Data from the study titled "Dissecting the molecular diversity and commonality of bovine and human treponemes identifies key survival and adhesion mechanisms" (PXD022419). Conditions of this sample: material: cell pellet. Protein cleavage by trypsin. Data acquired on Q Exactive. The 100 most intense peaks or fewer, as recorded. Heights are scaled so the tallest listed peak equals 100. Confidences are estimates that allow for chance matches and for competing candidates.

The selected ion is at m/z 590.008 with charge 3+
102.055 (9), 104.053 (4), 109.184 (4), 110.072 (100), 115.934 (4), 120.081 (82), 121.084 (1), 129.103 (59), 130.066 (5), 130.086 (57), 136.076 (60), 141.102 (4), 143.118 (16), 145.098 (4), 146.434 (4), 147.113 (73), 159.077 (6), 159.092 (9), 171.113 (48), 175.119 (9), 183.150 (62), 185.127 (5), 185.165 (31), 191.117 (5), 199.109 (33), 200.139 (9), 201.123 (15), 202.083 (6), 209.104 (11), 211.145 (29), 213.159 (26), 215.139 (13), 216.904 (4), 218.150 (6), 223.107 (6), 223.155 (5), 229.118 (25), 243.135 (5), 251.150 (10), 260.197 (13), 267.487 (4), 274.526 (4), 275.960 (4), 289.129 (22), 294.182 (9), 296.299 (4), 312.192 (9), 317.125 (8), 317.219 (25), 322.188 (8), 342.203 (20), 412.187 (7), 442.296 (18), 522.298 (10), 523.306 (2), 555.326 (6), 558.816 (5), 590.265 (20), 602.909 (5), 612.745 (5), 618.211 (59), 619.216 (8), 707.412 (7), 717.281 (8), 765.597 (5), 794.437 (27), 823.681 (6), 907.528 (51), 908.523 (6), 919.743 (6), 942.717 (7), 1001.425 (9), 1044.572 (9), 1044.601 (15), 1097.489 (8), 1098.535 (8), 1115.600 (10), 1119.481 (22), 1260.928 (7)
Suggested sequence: TPLVELAHLSNYLGIK (prob. 99%)
PTMs: none; Chemical formula: C82H134N20O23; Explained intensity: 65%; Bonds covered: 10 of 15; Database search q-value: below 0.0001; Measured neutral mass: 1767.002 Da; Order taken from the database: T1-P2, V4-L6, N11-L13
Explained peaks:
102.055,E immonium
110.072,H immonium
129.103,y1-H2O
130.086,y1-NH3
136.076,Y immonium
147.113,y1
171.113,a2
183.150,PL-CO internal
185.127,LA internal
185.165,LV-CO internal
199.109,b2
201.123,LS internal
202.083,SN internal
209.104,AH internal
211.145,PL internal
213.159,LV internal
215.139,EL-CO internal
223.155,HL-CO internal
229.118,VE internal
243.135,EL internal
251.150,HL internal
260.197,y2
294.182,b3-H2O
312.192,b3
317.219,y3
322.188,LAH internal
342.203,LVE internal
522.298,b5-H2O
523.306,b5-H2O isotope
707.412,y6
794.437,y7
907.528,y8
1044.572,y9
1115.600,y10